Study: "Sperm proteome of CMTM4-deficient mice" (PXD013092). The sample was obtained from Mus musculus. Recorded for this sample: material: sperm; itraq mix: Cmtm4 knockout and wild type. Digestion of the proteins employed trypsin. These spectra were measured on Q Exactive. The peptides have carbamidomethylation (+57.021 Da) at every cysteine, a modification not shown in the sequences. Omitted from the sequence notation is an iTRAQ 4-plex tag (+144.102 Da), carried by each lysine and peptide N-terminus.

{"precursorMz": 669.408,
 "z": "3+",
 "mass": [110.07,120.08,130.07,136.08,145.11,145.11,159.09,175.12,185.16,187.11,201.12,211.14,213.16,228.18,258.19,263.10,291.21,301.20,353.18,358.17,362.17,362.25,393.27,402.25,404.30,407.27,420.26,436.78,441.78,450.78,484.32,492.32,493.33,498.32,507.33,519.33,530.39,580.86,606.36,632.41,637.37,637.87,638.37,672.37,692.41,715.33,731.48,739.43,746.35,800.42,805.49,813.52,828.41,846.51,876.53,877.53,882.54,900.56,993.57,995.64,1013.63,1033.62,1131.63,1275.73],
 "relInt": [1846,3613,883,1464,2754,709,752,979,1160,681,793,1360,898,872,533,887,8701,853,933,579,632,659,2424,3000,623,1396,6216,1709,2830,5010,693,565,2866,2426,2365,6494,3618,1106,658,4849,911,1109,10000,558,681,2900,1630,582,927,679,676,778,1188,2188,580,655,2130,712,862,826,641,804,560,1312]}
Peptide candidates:
- LKPWSLFDVLVEK, probability 99%
PTMs: only the fixed ones | Monoisotopic mass: 2005.1978 Da | Bond coverage: 11 of 12 | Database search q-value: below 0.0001 | From protein: SRSF protein kinase 2 (Srpk2, O54781) | Position in protein: 629-641 | Precursor neutral mass: 2005.202 Da | Residues the ladder does not order: P3-W4
Matched peaks: 120.08: F immonium; 145.11: tag ion; 159.09: W immonium; 185.16: int VL-28; 201.12: int SL; 213.16: int VL; 258.19: b1; 263.10: int FD; 291.21: y1; 362.17: int FDV; 402.25: y2-18; 407.27: b4^2; 420.26: y2; 441.78: b5-18^2; 450.78: b5^2; 498.32: b6-18^2; 507.33: b6^2; 519.33: y3; 530.39: b2; 580.86: b7^2; 632.41: y4; 638.37: b8^2; 731.48: y5; 746.35: int PWSLFD; 813.52: b4; 846.51: y6; 882.54: b5-18; 900.56: b5; 993.57: y7; 1013.63: b6; 1275.73: b8